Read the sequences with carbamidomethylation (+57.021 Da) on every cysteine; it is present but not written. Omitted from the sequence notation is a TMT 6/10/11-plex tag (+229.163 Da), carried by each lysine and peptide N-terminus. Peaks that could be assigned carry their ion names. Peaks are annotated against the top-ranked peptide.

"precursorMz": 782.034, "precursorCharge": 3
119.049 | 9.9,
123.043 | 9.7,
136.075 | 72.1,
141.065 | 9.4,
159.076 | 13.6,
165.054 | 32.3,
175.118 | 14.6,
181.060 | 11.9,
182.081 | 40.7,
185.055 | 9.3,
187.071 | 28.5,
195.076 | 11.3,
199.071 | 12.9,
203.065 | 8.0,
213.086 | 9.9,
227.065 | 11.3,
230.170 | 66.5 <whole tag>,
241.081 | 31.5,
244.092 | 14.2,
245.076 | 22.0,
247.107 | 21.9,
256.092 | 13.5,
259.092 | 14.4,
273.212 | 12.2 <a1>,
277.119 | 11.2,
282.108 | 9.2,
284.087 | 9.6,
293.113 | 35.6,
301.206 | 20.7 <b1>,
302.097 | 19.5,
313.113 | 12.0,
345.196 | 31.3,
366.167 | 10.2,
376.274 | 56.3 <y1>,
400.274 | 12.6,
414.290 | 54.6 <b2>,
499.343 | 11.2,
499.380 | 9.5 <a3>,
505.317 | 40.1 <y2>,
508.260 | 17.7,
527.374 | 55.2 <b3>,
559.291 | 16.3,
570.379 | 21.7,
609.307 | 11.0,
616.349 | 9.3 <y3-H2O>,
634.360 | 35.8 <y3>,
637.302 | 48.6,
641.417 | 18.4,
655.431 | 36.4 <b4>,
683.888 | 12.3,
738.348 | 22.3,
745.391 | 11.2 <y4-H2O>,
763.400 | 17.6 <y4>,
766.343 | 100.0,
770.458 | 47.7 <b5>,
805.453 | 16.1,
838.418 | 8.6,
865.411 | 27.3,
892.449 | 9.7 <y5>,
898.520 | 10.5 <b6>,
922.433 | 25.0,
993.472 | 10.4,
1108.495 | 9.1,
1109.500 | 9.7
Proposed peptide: ALIQDQS(ph)EEEEEEEK [confident]
Elemental formula: C89[13C]8H157N20[15N]2O42P
Calculated mass: 2343.0772 Da
Intensity explained: 34%
Protein: ATP-binding cassette sub-family F member 1 (ABCF1, Q8NE71)
Observed mass: 2343.080 Da
Order not fixed by the main ion series: S7-E10

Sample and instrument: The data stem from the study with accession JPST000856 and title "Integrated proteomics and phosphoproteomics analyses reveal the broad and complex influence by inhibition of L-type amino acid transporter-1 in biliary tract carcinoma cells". The material is from Homo sapiens. Conditions of this sample: strain: KKU-100; material: biliary tract cancer cells; extract: IMAC phosphopeptide enrichment. Peptides were produced with trypsin as the protease. Analysis was carried out on Q Exactive.